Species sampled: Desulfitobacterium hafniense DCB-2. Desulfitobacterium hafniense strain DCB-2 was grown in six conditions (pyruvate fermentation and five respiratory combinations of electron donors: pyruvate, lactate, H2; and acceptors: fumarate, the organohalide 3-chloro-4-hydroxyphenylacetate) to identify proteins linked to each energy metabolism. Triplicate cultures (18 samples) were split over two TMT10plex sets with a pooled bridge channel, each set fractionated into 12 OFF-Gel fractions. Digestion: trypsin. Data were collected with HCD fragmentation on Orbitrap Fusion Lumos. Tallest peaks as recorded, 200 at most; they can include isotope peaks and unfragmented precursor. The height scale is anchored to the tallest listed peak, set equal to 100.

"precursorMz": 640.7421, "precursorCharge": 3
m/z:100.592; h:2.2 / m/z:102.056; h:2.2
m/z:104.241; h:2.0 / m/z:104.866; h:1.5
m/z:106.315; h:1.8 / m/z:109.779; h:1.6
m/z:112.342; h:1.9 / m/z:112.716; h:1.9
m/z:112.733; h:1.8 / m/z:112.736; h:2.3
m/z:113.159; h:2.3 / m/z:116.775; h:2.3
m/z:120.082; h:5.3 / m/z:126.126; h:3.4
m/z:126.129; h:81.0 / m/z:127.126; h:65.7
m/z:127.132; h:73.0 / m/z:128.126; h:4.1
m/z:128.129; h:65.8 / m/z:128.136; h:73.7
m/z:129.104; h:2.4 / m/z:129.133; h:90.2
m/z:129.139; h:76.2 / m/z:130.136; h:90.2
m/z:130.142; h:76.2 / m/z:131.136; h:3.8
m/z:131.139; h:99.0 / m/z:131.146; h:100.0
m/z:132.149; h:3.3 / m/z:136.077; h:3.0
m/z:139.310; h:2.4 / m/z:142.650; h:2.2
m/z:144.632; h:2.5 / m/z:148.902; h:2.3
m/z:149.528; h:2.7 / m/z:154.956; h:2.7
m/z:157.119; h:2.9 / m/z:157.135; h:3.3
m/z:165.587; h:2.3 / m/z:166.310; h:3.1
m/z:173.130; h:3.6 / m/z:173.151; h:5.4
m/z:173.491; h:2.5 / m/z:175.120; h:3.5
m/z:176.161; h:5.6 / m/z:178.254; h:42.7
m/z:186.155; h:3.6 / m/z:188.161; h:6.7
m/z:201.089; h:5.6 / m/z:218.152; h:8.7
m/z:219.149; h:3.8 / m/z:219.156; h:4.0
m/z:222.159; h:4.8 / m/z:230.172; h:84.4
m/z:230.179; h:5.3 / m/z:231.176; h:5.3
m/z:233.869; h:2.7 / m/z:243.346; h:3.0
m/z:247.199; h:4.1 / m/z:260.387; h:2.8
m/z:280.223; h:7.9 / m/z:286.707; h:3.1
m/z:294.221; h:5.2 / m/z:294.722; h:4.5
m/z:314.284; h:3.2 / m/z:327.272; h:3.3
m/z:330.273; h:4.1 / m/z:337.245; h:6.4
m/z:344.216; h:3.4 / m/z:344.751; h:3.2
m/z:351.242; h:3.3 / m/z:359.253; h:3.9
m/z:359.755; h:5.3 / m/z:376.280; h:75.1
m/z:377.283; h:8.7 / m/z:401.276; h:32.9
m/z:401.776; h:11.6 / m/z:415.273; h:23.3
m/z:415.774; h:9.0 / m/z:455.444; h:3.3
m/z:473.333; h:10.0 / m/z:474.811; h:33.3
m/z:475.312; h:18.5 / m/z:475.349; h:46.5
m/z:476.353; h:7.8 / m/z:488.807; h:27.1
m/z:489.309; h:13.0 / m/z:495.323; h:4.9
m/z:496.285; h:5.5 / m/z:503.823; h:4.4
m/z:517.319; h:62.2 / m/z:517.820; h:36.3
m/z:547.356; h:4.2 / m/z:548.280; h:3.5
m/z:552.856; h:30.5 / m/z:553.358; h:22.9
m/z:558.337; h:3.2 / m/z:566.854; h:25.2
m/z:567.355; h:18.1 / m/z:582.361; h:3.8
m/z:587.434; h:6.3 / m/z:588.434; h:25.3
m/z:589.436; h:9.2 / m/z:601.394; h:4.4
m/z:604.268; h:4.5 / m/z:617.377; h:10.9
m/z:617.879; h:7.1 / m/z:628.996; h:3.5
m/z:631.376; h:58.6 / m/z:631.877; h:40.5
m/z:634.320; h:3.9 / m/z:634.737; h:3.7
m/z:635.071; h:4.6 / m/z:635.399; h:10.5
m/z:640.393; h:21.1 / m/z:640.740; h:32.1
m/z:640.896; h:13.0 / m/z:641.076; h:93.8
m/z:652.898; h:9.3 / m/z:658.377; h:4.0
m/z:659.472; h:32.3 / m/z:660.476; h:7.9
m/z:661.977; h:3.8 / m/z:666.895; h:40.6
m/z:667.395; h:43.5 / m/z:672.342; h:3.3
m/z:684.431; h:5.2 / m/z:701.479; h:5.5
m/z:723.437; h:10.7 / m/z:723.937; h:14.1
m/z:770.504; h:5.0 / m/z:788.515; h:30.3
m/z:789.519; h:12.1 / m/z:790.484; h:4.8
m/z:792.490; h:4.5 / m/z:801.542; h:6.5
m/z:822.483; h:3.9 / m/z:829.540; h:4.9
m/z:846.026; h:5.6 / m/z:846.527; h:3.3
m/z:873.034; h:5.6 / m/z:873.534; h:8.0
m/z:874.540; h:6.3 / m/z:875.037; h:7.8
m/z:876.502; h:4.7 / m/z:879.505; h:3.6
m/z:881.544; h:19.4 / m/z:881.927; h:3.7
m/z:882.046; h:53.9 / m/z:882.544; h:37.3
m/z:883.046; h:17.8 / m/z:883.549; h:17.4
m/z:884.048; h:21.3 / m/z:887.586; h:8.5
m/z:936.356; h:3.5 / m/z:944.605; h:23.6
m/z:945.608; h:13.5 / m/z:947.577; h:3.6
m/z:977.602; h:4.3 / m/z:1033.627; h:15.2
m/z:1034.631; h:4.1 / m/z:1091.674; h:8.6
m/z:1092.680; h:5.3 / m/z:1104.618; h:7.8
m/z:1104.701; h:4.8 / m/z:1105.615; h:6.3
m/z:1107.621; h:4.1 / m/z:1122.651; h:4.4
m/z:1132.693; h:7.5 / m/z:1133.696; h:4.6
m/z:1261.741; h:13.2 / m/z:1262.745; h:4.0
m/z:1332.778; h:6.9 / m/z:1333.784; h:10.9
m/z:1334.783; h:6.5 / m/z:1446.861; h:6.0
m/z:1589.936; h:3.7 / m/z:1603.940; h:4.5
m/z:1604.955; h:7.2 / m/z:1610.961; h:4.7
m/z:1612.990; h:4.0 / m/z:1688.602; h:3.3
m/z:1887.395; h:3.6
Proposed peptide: (+229.16)-K(+229.16)NQFGVEALVK(+229.16) 0.99
Mods: a TMT 6/10/11-plex tag on the N-terminus, a TMT 6/10/11-plex tag on K1 and a TMT 6/10/11-plex tag on K11 | Chemical formula: C80[13C]12H153N18[15N]3O22 | Theoretical neutral mass: 1919.1813 Da | Intensity explained: 68% | Bonds covered: 10 of 10 | Protein: ABC transporter related (Dhaf_2276, B8FSU6) | Protein positions: 244-254 | Protein's organism: Desulfitobacterium hafniense | Residues whose order the peaks leave open: none
Peaks accounted for:
m/z 131.146: tag reporter
m/z 131.139: tag reporter
m/z 129.133: tag reporter
m/z 130.136: tag reporter
m/z 230.172: cleaved tag
m/z 126.129: tag reporter
m/z 129.139: tag reporter
m/z 130.142: tag reporter
m/z 376.280: y1
m/z 128.136: tag reporter
m/z 127.132: tag reporter
m/z 128.129: tag reporter
m/z 127.126: tag reporter
m/z 517.319: b5^2
m/z 631.376: b7^2
m/z 475.349: y2
m/z 667.395: y10^2
m/z 666.895: b8^2
m/z 631.877: b7^2 iso1
m/z 517.820: b5^2 iso1
m/z 659.472: y4
m/z 640.740: precursor^3
m/z 788.515: y5
m/z 488.807: b4^2
m/z 588.434: y3
m/z 566.854: b6^2
m/z 944.605: y7
m/z 415.273: b3^2
m/z 567.355: b6^2 iso1
m/z 1033.627: b5
m/z 723.937: b9^2 iso1
m/z 945.608: y7 iso1
m/z 1261.741: b7
m/z 489.309: b4^2 iso1
m/z 789.519: y5 iso1
m/z 1333.784: y10
m/z 723.437: b9^2
m/z 589.436: y3 iso1
m/z 415.774: b3^2 iso1
m/z 377.283: y1 iso1
m/z 1091.674: y8
m/z 887.586: y6
m/z 660.476: y4 iso1
m/z 476.353: y2 iso1
m/z 1132.693: b6
m/z 1332.778: b8
m/z 801.542: a3
m/z 1334.783: y10 iso1
m/z 587.434: b1
m/z 201.089: int(EA)
m/z 701.479: b2
m/z 231.176: cleaved tag iso1
m/z 1092.680: y8 iso1
m/z 120.082: imm F
m/z 294.221: b1^2
m/z 770.504: y5-H2O
m/z 829.540: b3
m/z 1104.701: a6
m/z 635.071: precursor-H2O^3 iso1
m/z 1133.696: b6 iso1
m/z 1034.631: b5 iso1
m/z 128.126: tag reporter
m/z 1262.745: b7 iso1
m/z 658.377: b8-NH3^2
m/z 359.253: y1-NH3
m/z 131.136: tag reporter
m/z 634.737: precursor-H2O^3
m/z 126.126: tag reporter
m/z 132.149: tag reporter iso1
m/z 351.242: b2^2
m/z 558.337: b6-NH3^2
m/z 102.056: imm E